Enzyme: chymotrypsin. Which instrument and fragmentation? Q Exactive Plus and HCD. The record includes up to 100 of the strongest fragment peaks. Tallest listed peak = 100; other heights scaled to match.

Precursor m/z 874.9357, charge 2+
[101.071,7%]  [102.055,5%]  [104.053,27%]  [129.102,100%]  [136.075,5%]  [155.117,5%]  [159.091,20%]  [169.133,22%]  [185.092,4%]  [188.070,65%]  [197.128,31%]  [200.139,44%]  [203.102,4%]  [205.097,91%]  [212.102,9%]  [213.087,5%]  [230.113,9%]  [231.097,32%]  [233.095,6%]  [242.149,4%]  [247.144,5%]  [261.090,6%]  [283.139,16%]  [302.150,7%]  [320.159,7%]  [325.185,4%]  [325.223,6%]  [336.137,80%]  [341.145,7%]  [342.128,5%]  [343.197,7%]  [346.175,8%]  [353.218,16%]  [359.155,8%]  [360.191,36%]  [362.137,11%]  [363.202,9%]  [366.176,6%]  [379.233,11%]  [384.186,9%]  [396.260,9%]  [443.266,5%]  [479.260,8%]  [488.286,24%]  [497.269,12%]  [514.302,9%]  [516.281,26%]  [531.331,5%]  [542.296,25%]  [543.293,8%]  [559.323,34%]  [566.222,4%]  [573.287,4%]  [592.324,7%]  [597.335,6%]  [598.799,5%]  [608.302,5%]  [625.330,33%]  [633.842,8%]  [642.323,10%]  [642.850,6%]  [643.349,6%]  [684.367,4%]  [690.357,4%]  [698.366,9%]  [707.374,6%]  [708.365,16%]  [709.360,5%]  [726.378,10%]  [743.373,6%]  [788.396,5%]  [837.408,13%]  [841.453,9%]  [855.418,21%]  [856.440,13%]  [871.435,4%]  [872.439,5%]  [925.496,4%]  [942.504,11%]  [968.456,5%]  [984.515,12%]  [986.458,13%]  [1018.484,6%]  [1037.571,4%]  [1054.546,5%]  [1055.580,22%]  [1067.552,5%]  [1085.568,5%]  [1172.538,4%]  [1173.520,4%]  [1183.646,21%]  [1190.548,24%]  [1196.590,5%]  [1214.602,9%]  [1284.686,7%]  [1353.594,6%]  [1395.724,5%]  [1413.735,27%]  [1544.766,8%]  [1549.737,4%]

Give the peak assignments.
* 205.097 = y1 +W
* 336.137 = y2 +M
* 566.222 = y4 +TE
* 1190.548 = y10
* 1353.594 = y11 +Y
* 1549.737 = y13 +PV
* 200.139 = b2 +AK
* 396.260 = b4 +PV
* 559.323 = b5 +Y
* 841.453 = b8 +PGQ
* 942.504 = b9 +T
* 1055.580 = b10 +L
* 1183.646 = b11 +Q
* 592.324 = b11++
* 1284.686 = b12 +T
* 642.850 = b12++
* 1413.735 = b13 +E
* 707.374 = b13++
* 1544.766 = b14 +M
* 1172.538 = y10-H2O
* 1173.520 = y10-NH3
* 379.233 = b4-NH3
* 542.296 = b5-NH3
* 1037.571 = b10-H2O
* 633.842 = b12-H2O++
* 1395.724 = b13-H2O
* 698.366 = b13-H2O++
* 531.331 = a5
* 169.133 = internal PV-CO
* 197.128 = internal PV
* 203.102 = internal TE-CO
* 212.102 = internal QT-H2O
* 213.087 = internal TE-H2O
* 230.113 = internal QT
* 231.097 = internal TE
* 233.095 = internal EM-CO
* 242.149 = internal LQ
* 261.090 = internal EM
* 283.139 = internal PGQ
* 325.185 = internal QTL-H2O
* 325.223 = internal KPV
* 341.145 = internal QTE-H2O
* 343.197 = internal QTL
* 359.155 = internal QTE
* 360.191 = internal PVY
* 362.137 = internal TEM
* 384.186 = internal PGQT
* 488.286 = internal KPVY
* 497.269 = internal PGQTL
* 625.330 = internal PGQTLQ
* 642.323 = internal PVYPGQ
* 101.071 = immonium Q
* 102.055 = immonium E
* 104.053 = immonium M
* 136.075 = immonium Y
* 159.091 = immonium W
* 643.349 = b12++ iso1

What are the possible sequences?
AKPVYPGQTLQTEMW [98%]

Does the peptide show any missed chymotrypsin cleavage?
The missed-cleavage count is 1, with no cut after L10.

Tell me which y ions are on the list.
y1, y2, y4, y10, y11 and y13.

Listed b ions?
b2, b4, b5, b8, b9, b10, b11, b12, b13 and b14.